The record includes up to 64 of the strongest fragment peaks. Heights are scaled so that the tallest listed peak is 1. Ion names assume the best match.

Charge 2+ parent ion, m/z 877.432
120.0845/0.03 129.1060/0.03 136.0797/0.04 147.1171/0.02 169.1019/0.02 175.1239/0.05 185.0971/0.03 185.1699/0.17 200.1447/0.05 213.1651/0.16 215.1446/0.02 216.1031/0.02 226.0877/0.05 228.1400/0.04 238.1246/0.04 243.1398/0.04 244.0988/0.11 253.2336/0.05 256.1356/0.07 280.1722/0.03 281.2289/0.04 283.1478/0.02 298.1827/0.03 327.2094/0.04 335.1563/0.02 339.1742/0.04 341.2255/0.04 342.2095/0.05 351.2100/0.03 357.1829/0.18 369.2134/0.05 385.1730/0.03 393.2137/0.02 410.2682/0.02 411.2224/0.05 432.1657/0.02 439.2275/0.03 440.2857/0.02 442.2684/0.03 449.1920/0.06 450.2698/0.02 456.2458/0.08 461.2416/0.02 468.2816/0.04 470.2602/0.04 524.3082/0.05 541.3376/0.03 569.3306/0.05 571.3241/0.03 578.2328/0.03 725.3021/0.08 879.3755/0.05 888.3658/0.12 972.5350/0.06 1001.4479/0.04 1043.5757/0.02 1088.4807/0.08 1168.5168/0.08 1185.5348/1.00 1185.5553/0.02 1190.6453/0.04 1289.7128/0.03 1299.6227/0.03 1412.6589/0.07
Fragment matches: 449.1920 [y3 +NC[Carbamidomethyl]R]; 578.2328 [y4 +E]; 725.3021 [y5 +F]; 888.3658 [y6 +Y]; 1001.4479 [y7 +L]; 1088.4807 [y8 +S]; 1185.5348 [y9 +P]; 1412.6589 [y11 +NL]; 456.2458 [b4]; 569.3306 [b5 +L]; 432.1657 [y3-NH3]; 1168.5168 [y9-NH3]; 541.3376 [a5]; 461.2416 [PSLY internal]; 470.2602 [LENL internal]
Candidate: VLENLPSLYFENC[Carbamidomethyl]R
P(correct): 0.99
Next best: none in contention
Modifications: carbamidomethylation on C13
Backbone bonds with an ion: 9 of 13
Precursor neutral mass: 1752.849 Da
Order not shown by the fragments: V1-E3, N12-R14

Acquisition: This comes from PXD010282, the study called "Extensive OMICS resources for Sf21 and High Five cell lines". The study's record names Spodoptera frugiperda and Trichoplusia ni. Sample details: strain: Sf21; material: cells; extract: tryptic peptides, high pH reversed-phase prefractionated; method: MaxQuant Andromeda peak list, HCD FTMS. Digestion enzyme: trypsin. Fragment m/z values are singly charged equivalents where a charge could be assigned, and as recorded otherwise.